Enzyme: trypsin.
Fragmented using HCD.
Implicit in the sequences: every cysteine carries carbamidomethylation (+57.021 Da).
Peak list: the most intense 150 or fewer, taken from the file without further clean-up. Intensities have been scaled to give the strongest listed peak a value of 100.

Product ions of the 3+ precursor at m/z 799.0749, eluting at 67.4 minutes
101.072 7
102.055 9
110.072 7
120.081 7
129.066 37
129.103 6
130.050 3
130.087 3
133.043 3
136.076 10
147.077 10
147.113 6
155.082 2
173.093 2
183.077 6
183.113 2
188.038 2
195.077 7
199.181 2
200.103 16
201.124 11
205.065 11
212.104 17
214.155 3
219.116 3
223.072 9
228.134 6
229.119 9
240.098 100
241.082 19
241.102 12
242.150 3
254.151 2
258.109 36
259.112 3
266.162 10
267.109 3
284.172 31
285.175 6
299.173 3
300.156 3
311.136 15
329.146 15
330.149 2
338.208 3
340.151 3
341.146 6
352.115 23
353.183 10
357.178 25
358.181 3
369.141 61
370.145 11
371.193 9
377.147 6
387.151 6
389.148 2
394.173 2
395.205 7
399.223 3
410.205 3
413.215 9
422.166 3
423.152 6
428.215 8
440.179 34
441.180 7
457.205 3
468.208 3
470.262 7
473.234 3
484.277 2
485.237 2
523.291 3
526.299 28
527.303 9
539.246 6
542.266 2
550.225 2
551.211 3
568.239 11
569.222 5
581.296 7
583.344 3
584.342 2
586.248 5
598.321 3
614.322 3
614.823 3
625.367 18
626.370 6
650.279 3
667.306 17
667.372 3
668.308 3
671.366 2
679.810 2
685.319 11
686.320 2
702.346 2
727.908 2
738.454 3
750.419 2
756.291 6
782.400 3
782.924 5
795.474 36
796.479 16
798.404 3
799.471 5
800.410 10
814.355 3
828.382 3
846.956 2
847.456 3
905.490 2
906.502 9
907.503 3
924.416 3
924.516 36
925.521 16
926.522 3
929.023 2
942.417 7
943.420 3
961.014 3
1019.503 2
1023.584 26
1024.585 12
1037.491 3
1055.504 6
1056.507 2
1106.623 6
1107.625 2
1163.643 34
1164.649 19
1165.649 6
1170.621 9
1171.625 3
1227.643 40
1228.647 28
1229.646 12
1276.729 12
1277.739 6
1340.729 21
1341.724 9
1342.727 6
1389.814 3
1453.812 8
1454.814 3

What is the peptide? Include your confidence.
EQEAQVEQLLGM(ox)VEGLVLEHK
ID confidence: 0.99

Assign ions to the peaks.
imm Q at 101.072, a1 at 102.055, imm H at 110.072, y1-H2O at 129.103, y1-NH3 at 130.087, y1 at 147.113, internal-AQ at 200.103, internal-VE-CO at 201.124, internal-GM(ox) at 205.065, internal-QL-CO at 214.155, internal-QV at 228.134, internal-VE at 229.119, b2-H2O at 240.098, b2-NH3 at 241.082, b2-H2O 13C at 241.102, internal-QL at 242.150, b2 at 258.109, b2 13C at 259.112, y2-H2O at 266.162, internal-EH at 267.109, y2 at 284.172, y2 13C at 285.175, internal-AQV at 299.173, internal-EGL at 300.156, internal-QEA-H2O at 311.136, internal-QEA at 329.146, internal-QEA 13C at 330.149, internal-EQL-H2O at 353.183, internal-QVE at 357.178, internal-QVE 13C at 358.181, b3-H2O at 369.141, b3-H2O 13C at 370.145, internal-EQL at 371.193, b3 at 387.151, y3-H2O at 395.205, internal-VEGL at 399.223, y3 at 413.215, internal-EAQV at 428.215, b4-H2O at 440.179, b4-H2O 13C at 441.180, internal-QEAQ at 457.205, internal-VEQL at 470.262, internal-EQLL at 484.277, internal-QVEQ at 485.237, y4 at 526.299, y4 13C at 527.303, b5-H2O at 568.239, b5-NH3 at 569.222, b5 at 586.248, y11²⁺ at 614.322, y11²⁺ 13C at 614.823, y5 at 625.367, y5 13C at 626.370, b6-H2O at 667.306, b6-H2O 13C at 668.308, b6 at 685.319, b6 13C at 686.320, y6 at 738.454, y14-NH3²⁺ at 782.924, y7 at 795.474, y7 13C at 796.479, b7 at 814.355, y15-H2O²⁺ at 846.956, y15-H2O²⁺ 13C at 847.456, y16²⁺ at 905.490, y8-H2O at 906.502, y8-H2O 13C at 907.503, b8-H2O at 924.416, y8 at 924.516, y8 13C at 925.521, y8 13C2 at 926.522, b8 at 942.417, b8 13C at 943.420, y17-NH3²⁺ at 961.014, y9 at 1023.584, y9 13C at 1024.585, b9-H2O at 1037.491, b9 at 1055.504, b9 13C at 1056.507, y10-CH4SO at 1106.623, y10-CH4SO 13C at 1107.625, y11-CH4SO at 1163.643, y11-CH4SO 13C at 1164.649, y11-CH4SO 13C2 at 1165.649, y10 at 1170.621, y10 13C at 1171.625, y11 at 1227.643, y11 13C at 1228.647, y11 13C2 at 1229.646, y12-CH4SO at 1276.729, y12-CH4SO 13C at 1277.739, y12 at 1340.729, y12 13C at 1341.724, y12 13C2 at 1342.727, y13-CH4SO at 1389.814, y13 at 1453.812, y13 13C at 1454.814